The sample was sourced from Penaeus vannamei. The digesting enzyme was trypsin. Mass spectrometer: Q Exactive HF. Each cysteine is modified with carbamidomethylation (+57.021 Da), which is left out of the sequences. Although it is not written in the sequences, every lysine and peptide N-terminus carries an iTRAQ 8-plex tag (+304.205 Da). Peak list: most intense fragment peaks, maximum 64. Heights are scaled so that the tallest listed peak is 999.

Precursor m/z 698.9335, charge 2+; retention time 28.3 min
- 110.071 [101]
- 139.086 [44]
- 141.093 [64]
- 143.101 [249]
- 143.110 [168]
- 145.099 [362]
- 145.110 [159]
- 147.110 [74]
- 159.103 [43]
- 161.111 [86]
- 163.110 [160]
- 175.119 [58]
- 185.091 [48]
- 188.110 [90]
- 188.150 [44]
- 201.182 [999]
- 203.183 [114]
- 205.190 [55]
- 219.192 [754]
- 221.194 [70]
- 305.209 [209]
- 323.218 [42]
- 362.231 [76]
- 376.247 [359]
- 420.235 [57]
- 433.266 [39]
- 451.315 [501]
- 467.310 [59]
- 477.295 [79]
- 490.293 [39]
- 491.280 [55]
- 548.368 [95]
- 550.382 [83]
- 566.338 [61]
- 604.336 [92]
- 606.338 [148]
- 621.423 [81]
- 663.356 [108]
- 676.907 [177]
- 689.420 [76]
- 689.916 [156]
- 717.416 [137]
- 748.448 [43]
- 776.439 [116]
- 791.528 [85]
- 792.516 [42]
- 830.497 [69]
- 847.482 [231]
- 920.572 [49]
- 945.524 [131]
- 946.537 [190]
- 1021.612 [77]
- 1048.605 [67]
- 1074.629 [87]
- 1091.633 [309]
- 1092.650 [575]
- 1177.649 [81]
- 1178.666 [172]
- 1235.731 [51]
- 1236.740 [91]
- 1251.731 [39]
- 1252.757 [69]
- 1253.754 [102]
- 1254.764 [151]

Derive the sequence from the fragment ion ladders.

The precursor is at m/z 698.9335, its charge is 2+, and its neutral mass is 1395.852 Da.

y ladder, starting at 19.018 for water plus a proton, read from the C-terminus:
y1 451.315: +432.297 = K(+304.21)
y2 550.382: +99.067 = V
y3 621.423: +71.041 = A
y5 791.528: +170.105 = a gap consistent with A + V, or G + L/I
y6 920.572: +129.044 = E
y7 1021.612: +101.040 = T
Gap between the last y ion and the whole peptide (MH+): 375.25 = A with the terminal +304.21

The b-ion series, read from the N-terminus, with a start of 1.007 (one proton):
b1 376.247: +375.240 = A with the terminal +304.21
b2 477.295: +101.048 = T
b3 606.338: +129.043 = E
b4 663.356: +57.018 = G
b5 776.439: +113.083 = L/I
b6 847.482: +71.043 = A
b7 946.537: +99.055 = V
Delta mass, final b ion to full peptide (MH+ minus water): 432.31 = K(+304.21)

With a calculated mass of 1395.855 Da, ATEGLAVK is the matched peptide. The masses do not tell L from I, so that choice is not read from the ladders.

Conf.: confident, 99%
Peak labels:
cleaved tag: 305.209
b1: 376.247
y1: 451.315
b2: 477.295
y2: 550.382
b3: 606.338
y3: 621.423
b4: 663.356
parent-H2O^2: 689.916
a5: 748.448
b5: 776.439
y5: 791.528
b6: 847.482
y6: 920.572
b7: 946.537
y7: 1021.612